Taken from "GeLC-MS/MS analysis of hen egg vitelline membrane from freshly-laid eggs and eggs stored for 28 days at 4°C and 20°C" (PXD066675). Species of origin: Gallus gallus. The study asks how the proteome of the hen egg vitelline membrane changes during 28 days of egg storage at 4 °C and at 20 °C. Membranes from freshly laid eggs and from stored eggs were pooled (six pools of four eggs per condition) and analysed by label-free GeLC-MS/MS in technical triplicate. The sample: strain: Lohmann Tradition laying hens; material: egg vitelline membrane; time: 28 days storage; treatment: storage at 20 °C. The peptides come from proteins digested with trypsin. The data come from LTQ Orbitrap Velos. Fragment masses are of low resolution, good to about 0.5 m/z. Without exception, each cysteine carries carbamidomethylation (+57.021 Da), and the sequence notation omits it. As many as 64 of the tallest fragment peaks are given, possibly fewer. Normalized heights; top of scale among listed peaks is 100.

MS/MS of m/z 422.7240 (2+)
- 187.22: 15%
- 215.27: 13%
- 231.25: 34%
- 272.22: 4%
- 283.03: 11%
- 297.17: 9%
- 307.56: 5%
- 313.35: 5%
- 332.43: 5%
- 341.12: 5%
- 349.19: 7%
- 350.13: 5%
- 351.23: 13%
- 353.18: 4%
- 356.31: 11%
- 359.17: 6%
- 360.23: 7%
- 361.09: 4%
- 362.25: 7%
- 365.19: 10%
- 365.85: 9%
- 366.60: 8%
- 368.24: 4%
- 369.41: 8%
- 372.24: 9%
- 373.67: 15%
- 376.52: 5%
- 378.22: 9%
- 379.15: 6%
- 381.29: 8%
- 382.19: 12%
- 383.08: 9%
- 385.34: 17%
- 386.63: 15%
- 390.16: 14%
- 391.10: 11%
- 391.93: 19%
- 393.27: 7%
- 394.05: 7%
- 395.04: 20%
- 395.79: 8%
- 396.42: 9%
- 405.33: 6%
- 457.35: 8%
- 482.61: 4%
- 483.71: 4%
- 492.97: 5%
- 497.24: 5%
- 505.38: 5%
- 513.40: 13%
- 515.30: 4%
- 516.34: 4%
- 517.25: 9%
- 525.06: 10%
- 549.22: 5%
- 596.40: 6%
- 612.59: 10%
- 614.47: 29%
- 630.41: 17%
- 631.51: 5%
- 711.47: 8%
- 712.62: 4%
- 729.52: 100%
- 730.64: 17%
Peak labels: {"b7": 729.52, "y2": 231.25, "b6": 614.47, "y6": 630.41, "b7+i": 730.64, "a2": 187.22, "b5": 513.40, "b2": 215.27, "y5": 517.25, "b7-H2O": 711.47, "b6-H2O": 596.40, "y6+i": 631.51, "b7-H2O+i": 712.62}
Candidate sequences:
1. TIINATDP (95%)
Modified residues: none
Chemical formula: C36H61N9O14
Calculated monoisotopic mass: 843.4338 Da
Error: -0.4 ppm
Explained intensity: 39%
Bond coverage: 5 of 7
Residues the ladder does not order: T1-I2, N4-A5